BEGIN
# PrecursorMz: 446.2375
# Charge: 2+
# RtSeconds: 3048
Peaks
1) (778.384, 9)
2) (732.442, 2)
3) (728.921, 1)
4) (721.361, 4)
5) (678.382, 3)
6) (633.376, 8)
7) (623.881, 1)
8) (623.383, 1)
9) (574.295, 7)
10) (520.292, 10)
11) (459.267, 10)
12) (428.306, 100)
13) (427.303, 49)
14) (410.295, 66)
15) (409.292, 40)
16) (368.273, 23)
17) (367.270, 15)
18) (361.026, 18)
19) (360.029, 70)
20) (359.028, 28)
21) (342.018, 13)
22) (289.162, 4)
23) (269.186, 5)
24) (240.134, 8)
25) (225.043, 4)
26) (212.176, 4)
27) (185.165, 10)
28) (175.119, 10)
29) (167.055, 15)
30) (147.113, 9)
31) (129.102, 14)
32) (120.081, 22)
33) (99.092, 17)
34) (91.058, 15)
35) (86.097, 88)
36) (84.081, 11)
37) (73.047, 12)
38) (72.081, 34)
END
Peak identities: 175.119: y1, 289.162: y3, 459.267: y5, 574.295: y6, 721.361: y7, 778.384: y8, 86.097: immonium L/I, 120.081: immonium F
Peptide matches:
1. IGFDGLGGR - secure, 99%
Modifications: none
Calculated monoisotopic mass: 890.4610 Da
Precursor error: -0.6 ppm
Matched intensity: 20%
Bond coverage: 6 of 8
Species: Mus musculus
Order not fixed by the main ion series: G5-L6

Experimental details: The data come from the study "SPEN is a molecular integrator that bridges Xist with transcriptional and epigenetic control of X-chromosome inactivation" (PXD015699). This sample is of Mus musculus origin. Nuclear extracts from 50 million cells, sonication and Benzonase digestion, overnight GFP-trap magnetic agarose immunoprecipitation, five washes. Conditions of this sample: material: nuclear extract; extract: GFP-trap immunoprecipitate. The digesting enzyme was trypsin. Which instrument and fragmentation? Q Exactive HF-X and HCD.